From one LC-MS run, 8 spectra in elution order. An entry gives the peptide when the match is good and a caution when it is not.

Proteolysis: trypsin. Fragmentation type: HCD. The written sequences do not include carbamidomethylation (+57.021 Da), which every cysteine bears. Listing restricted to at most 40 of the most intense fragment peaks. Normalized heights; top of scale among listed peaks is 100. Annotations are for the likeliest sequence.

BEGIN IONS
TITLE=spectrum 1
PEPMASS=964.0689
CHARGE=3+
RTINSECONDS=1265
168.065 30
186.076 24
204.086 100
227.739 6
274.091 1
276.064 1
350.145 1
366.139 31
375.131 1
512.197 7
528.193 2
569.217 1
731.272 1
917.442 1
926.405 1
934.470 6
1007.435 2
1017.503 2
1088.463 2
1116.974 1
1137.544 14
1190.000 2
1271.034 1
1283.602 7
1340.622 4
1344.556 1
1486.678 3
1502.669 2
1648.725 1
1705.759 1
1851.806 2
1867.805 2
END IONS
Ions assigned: no assignments
Leading candidate: no peptide assigned

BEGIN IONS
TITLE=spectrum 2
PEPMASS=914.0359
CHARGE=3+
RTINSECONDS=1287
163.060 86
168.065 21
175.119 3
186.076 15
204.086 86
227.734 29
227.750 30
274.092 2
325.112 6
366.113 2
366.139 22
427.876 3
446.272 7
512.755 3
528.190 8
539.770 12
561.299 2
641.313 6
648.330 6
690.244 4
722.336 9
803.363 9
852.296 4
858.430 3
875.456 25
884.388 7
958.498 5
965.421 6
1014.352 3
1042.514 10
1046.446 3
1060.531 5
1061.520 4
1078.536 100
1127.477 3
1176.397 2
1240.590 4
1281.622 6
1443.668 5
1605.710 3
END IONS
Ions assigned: 168.065 (HexNAc-2H2O oxonium); 175.119 (y1); 186.076 (HexNAc-H2O oxonium); 204.086 (HexNAc oxonium); 366.139 (HexHexNAc oxonium); 427.876 (Y2³⁺); 446.272 (y4); 528.190 (Hex2HexNAc oxonium); 539.770 (Y1²⁺); 561.299 (y5); 641.313 (Y2²⁺); 648.330 (y6); 722.336 (Y3²⁺); 803.363 (Y4²⁺); 875.456 (Y0); 884.388 (Y5²⁺); 1078.536 (Y1); 1281.622 (Y2); 1443.668 (Y3); 1605.710 (Y4)
Leading candidate: N(HexNAc2Hex9)LSDSLAR, probable, 90%

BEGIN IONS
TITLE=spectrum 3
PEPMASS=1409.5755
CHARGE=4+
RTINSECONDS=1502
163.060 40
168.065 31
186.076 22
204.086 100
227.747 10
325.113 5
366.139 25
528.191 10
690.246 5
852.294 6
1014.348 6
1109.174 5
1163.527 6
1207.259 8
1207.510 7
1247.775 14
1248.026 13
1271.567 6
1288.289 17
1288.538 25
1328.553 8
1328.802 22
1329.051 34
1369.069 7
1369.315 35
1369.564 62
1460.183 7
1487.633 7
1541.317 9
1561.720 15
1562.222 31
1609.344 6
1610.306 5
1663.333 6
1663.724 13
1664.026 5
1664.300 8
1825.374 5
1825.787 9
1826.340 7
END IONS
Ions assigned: no assignments
Leading candidate: unknown

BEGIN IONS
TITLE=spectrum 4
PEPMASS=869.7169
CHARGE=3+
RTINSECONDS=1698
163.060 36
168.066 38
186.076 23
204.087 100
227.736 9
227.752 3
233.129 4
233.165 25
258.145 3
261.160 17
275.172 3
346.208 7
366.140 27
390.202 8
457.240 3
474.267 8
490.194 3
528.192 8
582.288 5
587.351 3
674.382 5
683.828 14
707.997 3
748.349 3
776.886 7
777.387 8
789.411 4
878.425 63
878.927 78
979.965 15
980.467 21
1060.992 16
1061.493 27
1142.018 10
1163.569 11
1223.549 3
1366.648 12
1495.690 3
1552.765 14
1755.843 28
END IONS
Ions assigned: 168.066 (HexNAc-2H2O oxonium); 186.076 (HexNAc-H2O oxonium); 204.087 (HexNAc oxonium); 233.165 (a2); 258.145 (y2-NH3); 261.160 (b2); 275.172 (y2); 346.208 (y3); 366.140 (HexHexNAc oxonium); 390.202 (b3); 457.240 (y4-NH3); 474.267 (y4); 490.194 (int PYND); 528.192 (Hex2HexNAc oxonium); 582.288 (y10²⁺); 587.351 (y5); 674.382 (y6); 776.886 (Y0²⁺); 777.387 (Y0²⁺ M+1); 789.411 (y7); 878.425 (Y1²⁺); 878.927 (Y1²⁺ M+1); 979.965 (Y2²⁺); 980.467 (Y2²⁺ M+1); 1060.992 (Y3²⁺); 1061.493 (b9-H2O); 1142.018 (Y4²⁺); 1163.569 (y10); 1552.765 (Y0); 1755.843 (Y1)
Leading candidate: FLEPYN(HexNAc2Hex4)DSIQAQK, probable, 90%

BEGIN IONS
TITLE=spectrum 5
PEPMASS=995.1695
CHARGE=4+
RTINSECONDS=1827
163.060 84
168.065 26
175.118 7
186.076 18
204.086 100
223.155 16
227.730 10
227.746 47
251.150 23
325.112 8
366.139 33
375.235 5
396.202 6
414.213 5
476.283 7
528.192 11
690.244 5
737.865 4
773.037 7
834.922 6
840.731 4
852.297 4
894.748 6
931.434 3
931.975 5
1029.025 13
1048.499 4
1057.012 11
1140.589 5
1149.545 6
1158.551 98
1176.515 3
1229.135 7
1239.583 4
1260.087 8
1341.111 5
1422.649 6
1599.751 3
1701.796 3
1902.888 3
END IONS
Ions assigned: 168.065 (HexNAc-2H2O oxonium); 175.118 (y1); 186.076 (HexNAc-H2O oxonium); 204.086 (HexNAc oxonium); 223.155 (a2); 251.150 (b2); 366.139 (HexHexNAc oxonium); 375.235 (y3); 396.202 (b3-H2O); 414.213 (b3); 476.283 (y4); 528.192 (Hex2HexNAc oxonium); 1057.012 (Y0²⁺); 1158.551 (Y1²⁺); 1176.515 (b11); 1260.087 (Y2²⁺); 1341.111 (Y3²⁺)
Leading candidate: HLYTTTGGETDFTN(HexNAc2Hex9)VTSLR, probable, 90%

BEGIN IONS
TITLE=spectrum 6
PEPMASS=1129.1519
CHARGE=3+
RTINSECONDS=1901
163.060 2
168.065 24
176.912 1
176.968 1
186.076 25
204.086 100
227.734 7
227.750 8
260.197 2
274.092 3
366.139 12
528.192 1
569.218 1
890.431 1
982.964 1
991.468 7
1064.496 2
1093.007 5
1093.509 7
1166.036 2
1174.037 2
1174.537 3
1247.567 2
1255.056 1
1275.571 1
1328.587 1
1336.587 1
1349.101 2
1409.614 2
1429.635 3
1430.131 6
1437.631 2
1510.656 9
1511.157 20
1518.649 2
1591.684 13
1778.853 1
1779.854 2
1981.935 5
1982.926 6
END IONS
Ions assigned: no assignments
Leading candidate: unknown

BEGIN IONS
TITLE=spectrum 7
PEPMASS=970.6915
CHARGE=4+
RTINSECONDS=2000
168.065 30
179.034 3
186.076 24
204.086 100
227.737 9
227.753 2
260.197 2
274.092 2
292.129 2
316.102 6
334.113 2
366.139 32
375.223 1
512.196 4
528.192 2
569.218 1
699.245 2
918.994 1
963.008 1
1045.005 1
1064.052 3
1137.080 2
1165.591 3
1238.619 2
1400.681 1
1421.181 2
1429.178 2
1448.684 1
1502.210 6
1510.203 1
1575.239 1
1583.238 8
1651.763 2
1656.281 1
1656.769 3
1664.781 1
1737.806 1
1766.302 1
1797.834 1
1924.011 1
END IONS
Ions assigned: no assignments
Leading candidate: unidentified

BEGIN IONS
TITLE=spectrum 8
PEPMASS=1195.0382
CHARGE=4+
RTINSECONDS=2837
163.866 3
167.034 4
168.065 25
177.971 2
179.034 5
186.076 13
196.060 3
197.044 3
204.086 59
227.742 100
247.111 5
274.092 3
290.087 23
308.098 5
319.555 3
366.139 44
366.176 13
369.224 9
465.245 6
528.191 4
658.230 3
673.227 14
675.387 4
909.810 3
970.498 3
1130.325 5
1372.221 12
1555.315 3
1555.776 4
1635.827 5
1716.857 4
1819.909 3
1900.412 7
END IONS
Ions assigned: no assignments
Leading candidate: no reliable match